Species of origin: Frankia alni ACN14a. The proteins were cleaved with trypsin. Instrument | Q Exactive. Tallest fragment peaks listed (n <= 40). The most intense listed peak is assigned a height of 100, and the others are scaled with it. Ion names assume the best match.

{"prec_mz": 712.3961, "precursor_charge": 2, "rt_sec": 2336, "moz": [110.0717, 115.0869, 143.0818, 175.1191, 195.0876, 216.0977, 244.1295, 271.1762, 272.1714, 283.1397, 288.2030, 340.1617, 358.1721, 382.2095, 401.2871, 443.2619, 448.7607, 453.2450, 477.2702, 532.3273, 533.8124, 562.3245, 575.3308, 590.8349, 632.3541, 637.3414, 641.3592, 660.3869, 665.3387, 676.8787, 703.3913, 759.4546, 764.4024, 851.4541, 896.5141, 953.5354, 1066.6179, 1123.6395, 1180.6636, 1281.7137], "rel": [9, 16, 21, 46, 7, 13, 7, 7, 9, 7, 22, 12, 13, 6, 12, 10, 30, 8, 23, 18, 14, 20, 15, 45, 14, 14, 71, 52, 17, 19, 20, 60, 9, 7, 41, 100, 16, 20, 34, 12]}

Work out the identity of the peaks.
  110.0717 immonium H
  115.0869 a2+
  143.0818 b2+
  175.1191 y1+
  195.0876 internal-GH
  216.0977 internal-TGG
  244.1295 b3+
  271.1762 y2-NH3+
  283.1397 b4-H2O+
  288.2030 y2+
  340.1617 b5-H2O+
  358.1721 b5+
  401.2871 y3+
  448.7607 y7++
  453.2450 b6-H2O+
  477.2702 y8++
  532.3273 y4+
  533.8124 y9++
  562.3245 y10++
  590.8349 y11++
  632.3541 y12-H2O++
  637.3414 a8+
  641.3592 y12++
  660.3869 y5+
  665.3387 b8+
  676.8787 y13++
  703.3913 parent-H2O++
  759.4546 y6+
  764.4024 b9+
  896.5141 y7+
  953.5354 y8+
  1066.6179 y9+
  1123.6395 y10+
  1180.6636 y11+
  1281.7137 y12+

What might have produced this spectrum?
AATGGLGHVQMILR [99%]

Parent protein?
Nitroreductase domain-containing protein (FRAAL1586, Q0RQD4), residues 279 to 292.